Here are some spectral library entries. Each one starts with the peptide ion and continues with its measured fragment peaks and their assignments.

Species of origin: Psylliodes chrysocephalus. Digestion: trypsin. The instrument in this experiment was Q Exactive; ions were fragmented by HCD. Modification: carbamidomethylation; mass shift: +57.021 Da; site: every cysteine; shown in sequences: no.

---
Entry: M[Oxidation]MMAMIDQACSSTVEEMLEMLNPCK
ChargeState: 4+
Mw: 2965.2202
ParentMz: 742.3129
mz: [215.140, 217.137, 228.135, 229.118, 241.083, 243.133, 244.093, 245.132, 258.090, 259.092, 279.084, 307.143, 332.124, 357.176, 358.161, 363.145, 372.129, 374.175, 404.196, 410.124, 420.659, 429.170, 431.193, 481.162, 484.689, 487.169, 500.228, 501.214, 518.241, 520.208, 536.204, 558.206, 558.317, 573.295, 594.247, 598.229, 612.200, 631.323, 649.285, 697.298, 719.765, 725.284, 728.773, 746.392, 747.386, 762.364, 764.343, 778.308, 793.295, 818.418, 840.315, 873.393, 889.454, 891.407, 968.363, 1004.488, 1028.598, 1039.406, 1052.519, 1135.523, 1264.564, 1393.618, 1456.534, 1593.716]
intensity: [4, 8, 4, 17, 3, 14, 25, 8, 10, 17, 14, 20, 9, 10, 4, 4, 3, 8, 100, 21, 9, 10, 8, 24, 4, 4, 8, 12, 62, 9, 12, 8, 13, 4, 8, 3, 43, 34, 4, 3, 7, 40, 3, 8, 4, 40, 3, 4, 7, 4, 13, 4, 8, 58, 11, 28, 4, 13, 12, 9, 9, 14, 4, 3]
ion: ["LE-CO internal", "MI-CO internal", "LN internal", "ID internal", "EE-H2O internal", "LE internal", "DQ internal", "MI internal", "PC internal", "EE internal", "b(2)", "y(2)", null, "IDQ internal", "VEE internal", null, null, "EML internal", "y(3)", "b(3)", null, null, "AMID internal", "b(4)", null, null, "y(4)-H2O", "y(4)-NH3", "y(4)", null, null, null, null, null, null, null, "b(5)", "y(5)", null, null, null, "b(6)", null, null, null, "y(6)", null, null, null, null, "b(7)", "y(7)-H2O", null, "y(7)", "b(8)", "y(8)", null, "b(9)", null, "y(9)", "y(10)", "y(11)", "b(13)-H2O", "y(13)"]
Estimated confidence: fairly confident, 85%
Competing matches: MM[Oxidation]MAMIDQACSSTVEEMLEMLNPCK, doubtful, 15%

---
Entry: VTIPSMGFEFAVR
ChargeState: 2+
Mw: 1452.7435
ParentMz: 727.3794
mz: [101.828, 129.066, 129.102, 138.091, 155.118, 157.097, 169.133, 173.129, 175.119, 182.129, 183.113, 185.092, 197.128, 200.139, 201.123, 210.124, 211.107, 217.133, 218.151, 228.134, 229.134, 245.129, 296.196, 308.160, 310.212, 379.233, 390.198, 406.244, 407.225, 438.270, 454.229, 458.251, 458.752, 461.234, 492.296, 514.793, 515.294, 520.327, 526.304, 537.339, 570.779, 613.353, 621.334, 627.321, 671.372, 698.356, 699.349, 717.914, 768.401, 818.441, 819.447, 825.425, 898.477, 915.493, 916.496, 956.463, 1008.564, 1028.577, 1029.581, 1043.494, 1128.640, 1140.550, 1224.692, 1225.700]
intensity: [4, 3, 4, 7, 8, 5, 44, 5, 4, 28, 50, 11, 81, 89, 14, 23, 5, 4, 8, 29, 6, 5, 14, 10, 35, 10, 4, 4, 13, 3, 5, 3, 7, 6, 3, 5, 13, 3, 3, 3, 39, 15, 3, 4, 28, 4, 5, 4, 4, 4, 5, 16, 3, 53, 100, 11, 4, 10, 25, 15, 5, 60, 12, 60]
ion: [null, null, null, null, null, null, null, "a(2)", "y(1)", null, "b(2)-H2O", null, null, null, "b(2)", null, null, null, null, null, null, null, "b(3)-H2O", null, null, null, null, null, null, null, null, null, null, null, "y(4)", null, null, null, null, null, "y(10) 2+", null, "y(5)", "y(11) 2+", null, null, null, null, "y(6)", null, null, "y(7)", null, null, null, "y(8)", null, null, null, "y(9)", null, "y(10)", null, null]
Estimated confidence: confident, 99%

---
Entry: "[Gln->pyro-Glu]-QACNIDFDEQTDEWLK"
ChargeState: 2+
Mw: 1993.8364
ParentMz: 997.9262
mz: [138.055, 147.113, 168.066, 186.076, 199.108, 200.139, 204.087, 214.155, 227.102, 252.110, 260.106, 260.197, 275.081, 283.144, 311.137, 321.119, 323.146, 343.106, 343.149, 366.140, 374.170, 412.127, 429.154, 446.275, 457.149, 458.142, 472.279, 516.293, 524.271, 525.211, 527.359, 542.238, 551.248, 570.234, 575.321, 637.353, 664.340, 668.232, 690.348, 752.379, 783.469, 784.469, 791.394, 805.488, 881.421, 892.446, 929.483, 994.507, 1005.532, 1031.579, 1032.596, 1048.494, 1065.541, 1118.617, 1130.596, 1131.077, 1139.103, 1140.084, 1163.526, 1164.515, 1231.674, 1240.641, 1310.590, 1425.615]
intensity: [100, 23, 49, 23, 12, 11, 72, 15, 18, 17, 16, 18, 31, 47, 12, 17, 20, 49, 11, 55, 11, 14, 20, 26, 49, 12, 15, 72, 12, 29, 11, 26, 20, 84, 19, 14, 14, 11, 11, 12, 11, 13, 20, 16, 16, 18, 13, 16, 16, 34, 33, 18, 20, 20, 13, 11, 28, 15, 31, 13, 11, 30, 28, 71]
ion: [null, "y(1)", null, null, null, null, null, null, null, null, null, "y(2)", null, null, null, null, null, "b(3)", null, null, null, null, "a(4)", "y(3)", "b(4)", null, null, null, null, null, null, "a(5)", null, "b(5)", "y(4)", null, null, "b(6)-NH3", "y(5)", null, null, null, "y(6)", null, null, null, null, null, null, null, null, "y(8)", null, null, null, null, null, null, "y(9)", null, null, null, "y(10)", "y(11)"]
Estimated confidence: confident, 99%

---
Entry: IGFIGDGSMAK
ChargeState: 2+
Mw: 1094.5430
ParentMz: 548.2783
mz: [86.097, 87.055, 104.053, 120.081, 129.102, 131.081, 136.076, 143.117, 147.113, 159.076, 159.113, 171.113, 175.118, 177.102, 187.107, 187.144, 201.123, 205.096, 215.139, 218.150, 233.164, 251.101, 261.159, 272.134, 273.159, 279.098, 294.182, 318.181, 363.155, 378.163, 394.173, 402.245, 403.266, 407.262, 493.243, 496.693, 502.698, 503.193, 507.260, 511.705, 517.270, 517.705, 518.199, 519.192, 524.709, 526.710, 533.718, 539.718, 540.211, 608.271, 629.303, 630.355, 665.291, 724.384, 745.382, 778.374, 791.404, 879.470, 880.476, 908.445, 909.461, 925.439, 938.467, 982.464]
intensity: [94, 5, 5, 95, 7, 10, 40, 7, 10, 6, 50, 19, 14, 5, 15, 62, 6, 6, 13, 8, 27, 6, 7, 7, 9, 8, 8, 33, 6, 11, 9, 5, 5, 10, 15, 8, 10, 6, 7, 49, 6, 19, 13, 4, 7, 100, 21, 21, 13, 6, 6, 12, 65, 5, 13, 25, 9, 8, 22, 24, 9, 8, 5, 26]
ion: ["Imm-L/I", null, "Imm-M", "Imm-F", "y(1)-H2O", null, null, "a(2)", "y(1)", null, null, "b(2)", null, null, null, null, "y(2)-NH3", null, null, "y(2)", null, null, null, null, null, null, null, "b(3)", null, null, null, null, null, null, "y(5)", null, null, null, null, null, null, null, null, null, null, null, null, null, null, "y(6)", null, null, "y(7)", null, null, "y(8)", null, null, null, null, null, "y(9)", null, "y(10)"]
Estimated confidence: confident, 99%

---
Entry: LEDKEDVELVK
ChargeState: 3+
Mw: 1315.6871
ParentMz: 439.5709
mz: [102.056, 110.072, 112.040, 120.081, 127.087, 129.102, 130.050, 130.086, 136.076, 143.118, 147.113, 175.119, 183.113, 184.072, 185.165, 197.129, 200.139, 203.103, 215.139, 226.082, 226.119, 228.135, 243.133, 244.131, 244.165, 246.181, 261.157, 278.114, 294.182, 300.664, 317.663, 324.198, 341.145, 357.207, 357.250, 357.658, 359.203, 359.263, 374.687, 379.208, 408.225, 421.685, 430.207, 430.697, 459.271, 480.276, 488.208, 488.308, 502.222, 519.257, 530.302, 537.268, 537.787, 577.334, 583.307, 587.383, 593.304, 602.310, 634.320, 647.391, 651.348, 702.404, 730.324, 831.445]
intensity: [18, 11, 59, 33, 12, 86, 11, 40, 32, 14, 78, 20, 12, 11, 13, 14, 69, 9, 40, 36, 14, 11, 18, 10, 42, 19, 10, 8, 9, 10, 88, 11, 15, 8, 20, 62, 20, 11, 9, 10, 16, 10, 8, 9, 9, 14, 9, 11, 9, 11, 13, 16, 23, 22, 10, 9, 52, 19, 100, 12, 46, 13, 8, 21]
ion: ["Imm-E", null, null, null, null, "y(1)-H2O", null, "y(1)-NH3", null, null, "y(1)", null, null, null, null, null, null, null, "a(2)", null, null, null, "b(2)", null, null, "y(2)", null, null, null, null, null, null, null, null, null, null, null, "y(3)", null, null, null, null, null, null, null, "y(8) 2+", null, "y(4)", null, null, null, null, "y(9) 2+", null, null, "y(5)", "y(10)-H2O 2+", "y(10) 2+", null, null, null, "y(6)", "b(6)", "y(7)"]
Estimated confidence: confident, 99%

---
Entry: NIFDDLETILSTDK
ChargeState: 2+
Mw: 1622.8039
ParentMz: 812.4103
mz: [120.081, 129.103, 136.076, 141.102, 147.113, 155.118, 155.180, 175.119, 183.113, 183.150, 200.139, 201.123, 211.144, 226.118, 227.103, 228.134, 233.165, 244.166, 261.160, 262.141, 263.104, 263.140, 305.128, 315.204, 340.187, 363.187, 375.206, 378.130, 432.206, 450.220, 491.217, 498.259, 551.281, 556.232, 561.299, 563.304, 569.292, 574.246, 596.380, 605.264, 620.259, 662.351, 669.309, 676.392, 690.349, 703.297, 721.304, 777.439, 804.410, 816.387, 834.399, 888.467, 905.459, 906.481, 929.469, 1019.572, 1020.554, 1134.589, 1179.598, 1231.608, 1249.622, 1378.688, 1396.684, 1404.704]
intensity: [16, 1, 3, 5, 3, 10, 1, 4, 12, 1, 100, 2, 1, 1, 4, 31, 2, 4, 1, 3, 3, 3, 3, 3, 1, 5, 6, 6, 1, 14, 1, 3, 5, 1, 1, 15, 5, 3, 4, 1, 3, 3, 3, 5, 1, 2, 1, 11, 3, 4, 1, 1, 1, 13, 1, 7, 1, 10, 1, 1, 16, 1, 41, 1]
ion: ["Imm-F", "y(1)-H2O", null, null, "y(1)", null, null, null, "LS-H2O internal", null, "a(2)", "LS internal", null, null, null, "b(2)", "IF-CO internal", null, "IF internal", "y(2)", "FD internal", null, null, null, null, "y(3)", "b(3)", "FDD internal", "y(4)-H2O", "y(4)", "IFDD internal", null, null, null, null, "y(5)", null, null, null, "b(5)", null, null, null, "y(6)", null, null, null, "y(7)", null, null, null, "y(8)-H2O", null, "y(8)", null, "y(9)", null, "y(10)", null, "y(11)-H2O", "y(11)", "y(12)-H2O", "y(12)", null]
Estimated confidence: confident, 99%